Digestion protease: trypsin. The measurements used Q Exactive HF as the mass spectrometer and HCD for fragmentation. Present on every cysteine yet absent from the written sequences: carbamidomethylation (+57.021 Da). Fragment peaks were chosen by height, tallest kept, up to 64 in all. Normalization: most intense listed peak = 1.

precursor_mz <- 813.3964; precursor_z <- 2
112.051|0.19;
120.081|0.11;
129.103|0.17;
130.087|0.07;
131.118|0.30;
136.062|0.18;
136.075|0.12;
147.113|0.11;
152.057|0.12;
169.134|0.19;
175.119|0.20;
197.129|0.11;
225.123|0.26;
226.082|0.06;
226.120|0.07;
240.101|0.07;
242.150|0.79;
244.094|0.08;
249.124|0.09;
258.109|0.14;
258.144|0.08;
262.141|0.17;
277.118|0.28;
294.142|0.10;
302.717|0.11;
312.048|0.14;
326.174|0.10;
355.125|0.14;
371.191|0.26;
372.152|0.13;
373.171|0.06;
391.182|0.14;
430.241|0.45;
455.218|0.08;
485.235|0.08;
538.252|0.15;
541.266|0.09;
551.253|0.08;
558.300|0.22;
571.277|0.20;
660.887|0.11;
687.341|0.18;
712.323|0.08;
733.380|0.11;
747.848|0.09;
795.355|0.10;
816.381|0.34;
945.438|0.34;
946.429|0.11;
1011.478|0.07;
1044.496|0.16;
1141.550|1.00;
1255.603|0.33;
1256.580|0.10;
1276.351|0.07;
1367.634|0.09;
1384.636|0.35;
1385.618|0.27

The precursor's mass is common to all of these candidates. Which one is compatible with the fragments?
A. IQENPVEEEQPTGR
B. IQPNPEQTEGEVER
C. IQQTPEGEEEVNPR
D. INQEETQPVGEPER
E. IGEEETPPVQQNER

It's A: IQENPVEEEQPTGR.

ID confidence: 99%
Explained peaks:
175.119: y1 +R
430.241: y4 +PTG
558.300: y5 +Q
687.341: y6 +E
816.381: y7 +E
945.438: y8 +E
1044.496: y9 +V
1141.550: y10 +P
571.277: y10 2+
1255.603: y11 +N
1384.636: y12 +E
242.150: b2 +IQ
371.191: b3 +E
485.235: b4 +N
541.266: y5-NH3
747.848: y13-H2O 2+
225.123: b2-NH3
169.134: internal-PV-CO
197.129: internal-PV
226.082: internal-EN-H2O
226.120: internal-QP
244.094: internal-EN
258.109: internal-QE
372.152: internal-QEN